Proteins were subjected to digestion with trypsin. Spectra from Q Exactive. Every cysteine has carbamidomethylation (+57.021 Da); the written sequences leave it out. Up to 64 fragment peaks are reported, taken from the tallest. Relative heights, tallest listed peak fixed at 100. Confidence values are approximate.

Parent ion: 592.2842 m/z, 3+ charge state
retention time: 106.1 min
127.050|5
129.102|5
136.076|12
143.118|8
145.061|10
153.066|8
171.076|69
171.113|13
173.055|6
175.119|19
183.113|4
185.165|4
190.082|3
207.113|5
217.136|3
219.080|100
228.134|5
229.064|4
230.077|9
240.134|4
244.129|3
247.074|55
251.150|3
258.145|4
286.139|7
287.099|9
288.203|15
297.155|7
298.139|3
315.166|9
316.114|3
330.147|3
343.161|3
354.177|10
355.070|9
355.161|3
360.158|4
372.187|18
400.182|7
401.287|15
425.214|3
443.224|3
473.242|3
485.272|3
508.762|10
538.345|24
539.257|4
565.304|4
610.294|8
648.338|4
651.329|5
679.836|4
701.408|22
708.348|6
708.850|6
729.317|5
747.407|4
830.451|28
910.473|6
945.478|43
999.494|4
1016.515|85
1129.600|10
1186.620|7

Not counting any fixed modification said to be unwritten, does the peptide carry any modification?
Yes, the peptide is modified: deamidation on N6.

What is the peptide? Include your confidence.
1) DMLGGN[+0.9840]GIADEYHIIR (confidence 99%)

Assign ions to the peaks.
* 136.076 = Y immonium
* 143.118 = internal LG-CO
* 145.061 = internal GN[+0.9840]-CO
* 171.113 = internal LG
* 173.055 = internal GN[+0.9840]
* 175.119 = y1
* 219.080 = a2
* 228.134 = internal LGG
* 229.064 = b2-H2O
* 230.077 = internal GGN[+0.9840]
* 247.074 = b2
* 251.150 = internal HI
* 286.139 = internal N[+0.9840]GI
* 287.099 = internal GGN[+0.9840]G
* 288.203 = y2
* 316.114 = internal ADE
* 343.161 = internal LGGN[+0.9840]
* 360.158 = b3
* 401.287 = y3
* 473.242 = y7++
* 508.762 = y8++
* 538.345 = y4
* 565.304 = y9++
* 651.329 = y11++
* 679.836 = y12++
* 701.408 = y5
* 708.348 = y13++
* 708.850 = y13++ 13C
* 830.451 = y6
* 945.478 = y7
* 999.494 = y8-NH3
* 1016.515 = y8
* 1129.600 = y9
* 1186.620 = y10

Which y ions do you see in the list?
y1, y2, y3, y4, y5, y6, y7, y8, y9, y10, y11, y12 and y13.

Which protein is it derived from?
Glutaryl-CoA dehydrogenase, mitochondrial (LOC127355965, A0A8C4NQ09), residues 389 to 404.